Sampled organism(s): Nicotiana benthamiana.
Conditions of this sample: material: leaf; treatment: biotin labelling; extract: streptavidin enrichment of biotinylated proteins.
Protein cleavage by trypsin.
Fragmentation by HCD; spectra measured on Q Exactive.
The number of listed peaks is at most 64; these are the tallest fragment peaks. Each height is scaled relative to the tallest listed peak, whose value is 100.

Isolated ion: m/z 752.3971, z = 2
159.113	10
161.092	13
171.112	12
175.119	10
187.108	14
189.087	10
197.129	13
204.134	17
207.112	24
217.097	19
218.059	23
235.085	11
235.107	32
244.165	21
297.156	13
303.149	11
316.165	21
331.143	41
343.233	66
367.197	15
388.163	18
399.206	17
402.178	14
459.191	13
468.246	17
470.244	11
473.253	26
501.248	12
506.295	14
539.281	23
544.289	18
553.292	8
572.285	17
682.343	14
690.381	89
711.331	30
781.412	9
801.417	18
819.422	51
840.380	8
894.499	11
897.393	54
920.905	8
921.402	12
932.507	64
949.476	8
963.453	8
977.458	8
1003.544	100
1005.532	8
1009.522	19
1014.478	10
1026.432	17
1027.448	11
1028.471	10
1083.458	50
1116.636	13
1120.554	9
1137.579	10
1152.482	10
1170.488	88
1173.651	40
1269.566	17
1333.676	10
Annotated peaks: 343.233 -> y3 +PVK, 506.295 -> y4 +Y, 690.381 -> y6 +PS, 819.422 -> y7 +E, 932.507 -> y8 +I, 1003.544 -> y9 +A, 1116.636 -> y10 +L, 1173.651 -> y11 +G, 1333.676 -> y12 +C(cam), 171.112 -> b2 +GL, 331.143 -> b3 +C(cam), 388.163 -> b4 +G, 501.248 -> b5 +L, 572.285 -> b6 +A, 801.417 -> y7-H2O, 303.149 -> a3, 473.253 -> a5, 544.289 -> a6, 197.129 -> int(PV), 218.059 -> int(C(cam)G), 402.178 -> int(C(cam)GLA)
Proposed peptides:
1) GLC(cam)GLAIEPSYPVK, probability 99%
Modified residues: carbamidomethylation on C3
Chemical formula: C68H110N16O20S
Calculated mass: 1502.7803 Da
Error: -0.4 ppm
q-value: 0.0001
Observed mass: 1502.780 Da
Order not shown by the fragments: G1-L2, P9-S10, P12-K14
Probably co-isolated: FSVSGEGEGDATYGK, charge 2, m/z 752.33; its peaks: 204.134 -> y2, 235.107 -> b2, 367.197 -> y3, 468.246 -> y4, 539.281 -> y5, 711.331 -> y7, 897.393 -> y9, 1026.432 -> y10, 1083.458 -> y11, 1170.488 -> y12